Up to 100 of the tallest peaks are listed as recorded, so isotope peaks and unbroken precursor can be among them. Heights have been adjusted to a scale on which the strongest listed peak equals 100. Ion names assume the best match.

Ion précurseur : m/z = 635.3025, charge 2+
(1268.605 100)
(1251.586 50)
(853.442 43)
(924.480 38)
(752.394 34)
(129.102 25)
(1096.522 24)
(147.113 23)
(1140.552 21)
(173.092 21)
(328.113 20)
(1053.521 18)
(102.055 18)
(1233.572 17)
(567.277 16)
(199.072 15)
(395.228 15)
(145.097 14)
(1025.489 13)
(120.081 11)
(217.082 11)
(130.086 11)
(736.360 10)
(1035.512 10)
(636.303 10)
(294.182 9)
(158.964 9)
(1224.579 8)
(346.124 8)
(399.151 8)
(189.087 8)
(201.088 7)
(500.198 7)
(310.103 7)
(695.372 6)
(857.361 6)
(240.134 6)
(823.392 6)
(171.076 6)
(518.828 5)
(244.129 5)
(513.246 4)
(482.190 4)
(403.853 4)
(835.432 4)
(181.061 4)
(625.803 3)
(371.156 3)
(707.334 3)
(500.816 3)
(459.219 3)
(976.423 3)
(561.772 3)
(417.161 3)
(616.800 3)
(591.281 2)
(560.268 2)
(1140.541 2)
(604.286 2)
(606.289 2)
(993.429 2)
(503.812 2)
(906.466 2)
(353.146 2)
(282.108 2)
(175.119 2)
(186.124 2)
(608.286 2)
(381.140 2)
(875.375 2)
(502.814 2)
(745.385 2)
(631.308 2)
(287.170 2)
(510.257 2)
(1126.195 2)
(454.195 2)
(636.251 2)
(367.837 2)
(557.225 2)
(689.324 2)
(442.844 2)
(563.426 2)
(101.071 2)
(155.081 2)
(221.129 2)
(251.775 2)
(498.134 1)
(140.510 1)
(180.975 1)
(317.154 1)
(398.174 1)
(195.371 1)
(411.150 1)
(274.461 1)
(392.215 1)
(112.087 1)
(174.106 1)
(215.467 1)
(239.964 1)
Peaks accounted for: {"147.113": "y1 +K", "294.182": "y2 +F", "395.228": "y3 +T", "510.257": "y4 +D", "567.277": "y5 +G", "695.372": "y6 +K", "752.394": "y7 +G", "853.442": "y8 +T", "924.480": "y9 +A", "1053.521": "y10 +E", "1140.552": "y11 +S", "217.082": "b2 +ES", "346.124": "b3 +E", "417.161": "b4 +A", "875.375": "b9", "976.423": "b10 +T", "129.102": "y1-H2O", "130.086": "y1-NH3", "835.432": "y8-H2O", "906.466": "y9-H2O", "1035.512": "y10-H2O", "561.772": "y11-H2O 2+", "199.072": "b2-H2O", "328.113": "b3-H2O", "399.151": "b4-H2O", "500.198": "b5-H2O", "557.225": "b6-H2O", "857.361": "b9-H2O", "102.055": "a1", "189.087": "a2", "145.097": "int AT-CO", "155.081": "int AT-H2O", "173.092": "int AT", "186.124": "int GK", "201.088": "int EA", "287.170": "int TGK", "120.081": "F immonium"}
Best candidate: ESEATGKGDTFK
P(correct): 99%
Alternatives: -
Mass error: +1.6 ppm | Share of listed intensity explained: 54% | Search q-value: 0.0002 | Protein match: Elongation factor 1-alpha (ef1a, A0A060HQ54) | Protein positions: 46-57 | Organism: Nitrososphaera viennensis | Neutral mass: 1268.590 Da | Order taken from the database: none

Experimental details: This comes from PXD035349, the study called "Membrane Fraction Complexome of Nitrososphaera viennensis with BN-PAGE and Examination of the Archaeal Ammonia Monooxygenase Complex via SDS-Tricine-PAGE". The sample analysed here came from Nitrososphaera viennensis EN76. Recorded for this sample: strain: EN76; material: membrane fraction; medium: freshwater medium with ammonium chloride and pyruvate; setting: continuous bioreactor culture; extract: n-dodecyl-beta-D-maltoside solubilised membrane proteins, gel bands. Proteins were cut into peptides with trypsin. Analysis was carried out on Q Exactive HF. Processing: isotope clusters collapsed and converted to charge 1; other peaks left as measured.